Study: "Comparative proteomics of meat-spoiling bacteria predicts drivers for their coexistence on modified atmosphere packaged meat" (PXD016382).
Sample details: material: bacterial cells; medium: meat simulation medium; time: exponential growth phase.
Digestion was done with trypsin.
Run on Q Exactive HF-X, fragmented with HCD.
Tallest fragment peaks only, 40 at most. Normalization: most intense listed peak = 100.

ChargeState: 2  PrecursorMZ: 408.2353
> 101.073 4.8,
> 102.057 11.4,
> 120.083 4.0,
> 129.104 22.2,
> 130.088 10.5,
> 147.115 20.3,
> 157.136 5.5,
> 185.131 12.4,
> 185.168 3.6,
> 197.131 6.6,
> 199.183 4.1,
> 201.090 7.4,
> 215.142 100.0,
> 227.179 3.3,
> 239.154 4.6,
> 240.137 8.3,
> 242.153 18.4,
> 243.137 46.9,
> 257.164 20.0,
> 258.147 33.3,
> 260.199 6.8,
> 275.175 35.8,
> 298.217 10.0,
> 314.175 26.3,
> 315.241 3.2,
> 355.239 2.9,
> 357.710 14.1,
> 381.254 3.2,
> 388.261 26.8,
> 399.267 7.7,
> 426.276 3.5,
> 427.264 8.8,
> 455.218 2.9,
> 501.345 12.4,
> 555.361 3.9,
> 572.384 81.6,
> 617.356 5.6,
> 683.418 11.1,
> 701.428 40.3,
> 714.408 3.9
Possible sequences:
1) TPDIEIK (confidence 90%)
PTMs: none | Calculated mass: 814.4436 Da | Protein: Pyruvate carboxylase (RAK27_16805, A0AAW9K6R5) | Location: 788-794 | Species: Carnobacterium maltaromaticum | Precursor neutral mass: 814.456 Da | Residues the ladder does not order: D3-E5
Fragment assignments: y1-H2O+ 129.104, y1+ 147.115, y6++ 357.710, imm. E 102.057, y1-NH3+ 130.088, y2+ 260.199, y5+ 617.356, y6+ 714.408